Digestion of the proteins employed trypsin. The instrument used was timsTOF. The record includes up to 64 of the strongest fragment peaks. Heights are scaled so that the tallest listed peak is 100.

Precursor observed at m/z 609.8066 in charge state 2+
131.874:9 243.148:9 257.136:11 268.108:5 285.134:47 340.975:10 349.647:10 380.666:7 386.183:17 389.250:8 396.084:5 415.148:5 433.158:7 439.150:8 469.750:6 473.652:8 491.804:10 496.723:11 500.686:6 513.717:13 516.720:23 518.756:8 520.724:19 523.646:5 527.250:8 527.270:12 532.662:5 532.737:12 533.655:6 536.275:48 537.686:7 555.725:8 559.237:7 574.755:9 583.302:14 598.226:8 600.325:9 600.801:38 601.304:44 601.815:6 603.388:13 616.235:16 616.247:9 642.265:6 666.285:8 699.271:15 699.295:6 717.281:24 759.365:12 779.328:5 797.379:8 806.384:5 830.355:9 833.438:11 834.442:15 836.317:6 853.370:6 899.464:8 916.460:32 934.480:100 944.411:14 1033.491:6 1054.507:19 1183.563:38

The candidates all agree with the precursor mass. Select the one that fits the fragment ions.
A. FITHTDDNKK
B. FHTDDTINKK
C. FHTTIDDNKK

Choose B, FHTDDTINKK. Matched b and y fragment ions: 5 for A, 11 for B and 9 for C.

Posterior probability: 99%
Fragment annotation:
- 257.136: a2
- 285.134: b2
- 386.183: b3
- 389.250: y3
- 433.158: int(TDDT)
- 527.270: y9-H2O^2+
- 536.275: y9^2+
- 598.226: b5-H2O
- 600.801: p-H2O^2+
- 601.304: p-NH3^2+
- 603.388: y5
- 616.235: b5
- 699.271: b6-H2O
- 717.281: b6
- 830.355: b7
- 833.438: y7
- 916.460: y8-H2O
- 934.480: y8
- 944.411: b8
- 1054.507: b9-H2O